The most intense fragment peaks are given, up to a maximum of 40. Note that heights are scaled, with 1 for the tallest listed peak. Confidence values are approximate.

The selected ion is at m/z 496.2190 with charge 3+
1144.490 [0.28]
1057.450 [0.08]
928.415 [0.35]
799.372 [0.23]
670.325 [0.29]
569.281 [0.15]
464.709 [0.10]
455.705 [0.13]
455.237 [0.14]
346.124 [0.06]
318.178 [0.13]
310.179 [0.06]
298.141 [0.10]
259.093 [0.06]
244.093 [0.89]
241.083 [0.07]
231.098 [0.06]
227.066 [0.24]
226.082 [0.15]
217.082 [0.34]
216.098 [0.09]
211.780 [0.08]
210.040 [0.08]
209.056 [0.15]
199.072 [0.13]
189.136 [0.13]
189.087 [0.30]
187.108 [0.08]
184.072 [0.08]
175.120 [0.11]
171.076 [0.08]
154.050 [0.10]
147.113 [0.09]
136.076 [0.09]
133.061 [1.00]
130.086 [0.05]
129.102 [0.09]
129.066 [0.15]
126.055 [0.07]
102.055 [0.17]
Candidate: DQVSEEETNHE(me)R - more likely than not, 80% or DQVSEEETNHER(me) - less likely, 10%
Protein: Elongation factor Ts (tsf, P80700); Organism: Bacillus subtilis; Observed mass: 1485.635 Da
Identified fragments under the best match:
  175.120 y1 +R
  318.178 y2 +E(me)
  455.237 y3 +H
  569.281 y4 +N
  670.325 y5 +T
  799.372 y6 +E
  928.415 y7 +E
  464.709 y7^2+
  1057.450 y8 +E
  1144.490 y9 +S
  244.093 b2 +DQ
  455.705 y7-18^2+
  226.082 b2-18
  227.066 b2-17
  216.098 a2
  187.108 internal-VS
  189.087 internal-SE-28
  199.072 internal-SE-18
  217.082 internal-SE
  231.098 internal-ET
  241.083 internal-EE-18
  259.093 internal-EE
  346.124 internal-SEE
  102.055 Imm-E

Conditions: In terms of species, the sample is from Bacillus subtilis subsp. subtilis str. 168. Protease used: trypsin. MS used: Q Exactive.